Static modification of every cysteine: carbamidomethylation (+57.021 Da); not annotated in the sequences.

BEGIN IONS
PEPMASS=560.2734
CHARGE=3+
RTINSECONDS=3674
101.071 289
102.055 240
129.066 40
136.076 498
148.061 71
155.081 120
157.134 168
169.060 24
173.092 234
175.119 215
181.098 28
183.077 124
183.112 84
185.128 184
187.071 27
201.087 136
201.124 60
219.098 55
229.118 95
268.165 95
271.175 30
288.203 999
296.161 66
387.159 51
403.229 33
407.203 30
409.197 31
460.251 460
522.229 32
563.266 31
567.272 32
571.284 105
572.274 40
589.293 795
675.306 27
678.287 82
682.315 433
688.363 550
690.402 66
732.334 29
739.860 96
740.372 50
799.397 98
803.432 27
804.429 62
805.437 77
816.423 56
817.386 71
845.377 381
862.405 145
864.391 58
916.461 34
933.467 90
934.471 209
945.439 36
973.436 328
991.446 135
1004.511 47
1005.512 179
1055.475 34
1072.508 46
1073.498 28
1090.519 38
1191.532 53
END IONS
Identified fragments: [(101.071, "Q immonium"), (102.055, "a1"), (136.076, "Y immonium"), (157.134, "internal AI-CO"), (169.060, "internal EG-H2O"), (173.092, "a2"), (175.119, "y1"), (183.077, "b2-H2O"), (185.128, "internal AI"), (187.071, "internal EG"), (201.087, "b2"), (201.124, "internal ID-CO"), (229.118, "internal ID"), (271.175, "y2-NH3"), (288.203, "y2"), (296.161, "b3-H2O"), (387.159, "internal DRD"), (403.229, "y3"), (460.251, "y4"), (571.284, "y5-H2O"), (589.293, "y5"), (682.315, "b6-H2O"), (688.363, "y6"), (739.860, "y12 2+"), (799.397, "y7-NH3"), (816.423, "y7"), (845.377, "b7-H2O"), (973.436, "b8-H2O"), (991.446, "b8"), (1072.508, "b9-H2O"), (1073.498, "b9-NH3"), (1090.519, "b9")]
Proposed peptide: EAIDRDYQVEGDLR 0.99
Mods: none
Chemical formula: C70H111N21O27
Calculated monoisotopic mass: 1677.7958 Da
Matched intensity: 77%
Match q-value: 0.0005
Precursor neutral mass: 1677.798 Da
Residues whose order the peaks leave open: E1-A2, I3-Y7

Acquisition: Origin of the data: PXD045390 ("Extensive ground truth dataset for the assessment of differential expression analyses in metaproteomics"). Cleavage enzyme: trypsin. Run on Orbitrap Exploris 480, fragmented with HCD.